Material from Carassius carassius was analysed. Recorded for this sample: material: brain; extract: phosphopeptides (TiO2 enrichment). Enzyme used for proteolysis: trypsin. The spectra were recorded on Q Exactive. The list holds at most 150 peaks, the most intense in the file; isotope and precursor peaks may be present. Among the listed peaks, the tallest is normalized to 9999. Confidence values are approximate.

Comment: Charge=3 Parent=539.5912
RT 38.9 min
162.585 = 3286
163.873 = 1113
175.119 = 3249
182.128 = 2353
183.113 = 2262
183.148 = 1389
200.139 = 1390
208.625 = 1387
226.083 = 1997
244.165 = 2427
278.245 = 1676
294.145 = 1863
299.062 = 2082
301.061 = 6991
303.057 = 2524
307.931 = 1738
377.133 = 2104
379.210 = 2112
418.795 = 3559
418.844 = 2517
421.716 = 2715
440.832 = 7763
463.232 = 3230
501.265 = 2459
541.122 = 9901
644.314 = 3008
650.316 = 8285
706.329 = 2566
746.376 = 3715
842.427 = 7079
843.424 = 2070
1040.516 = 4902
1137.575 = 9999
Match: QVT[Phospho]APPTPTHQGFR
Certainty: 85%
Runners-up: QVTAPPT[Phospho]PTHQGFR (5%)
The site of the modification is ambiguous.
Modified residues: phosphorylation on T3
Formula: C68H106N21O23P
Monoisotopic mass: 1615.7508 Da
Neutral mass: 1615.752 Da
Fragment annotation (best match):
175.119	y1
200.139	a2
379.210	y3
421.716	y7++
463.232	y8-H2O++
644.314	y5
842.427	y7
843.424	y7 isotope
1040.516	y9
1137.575	y10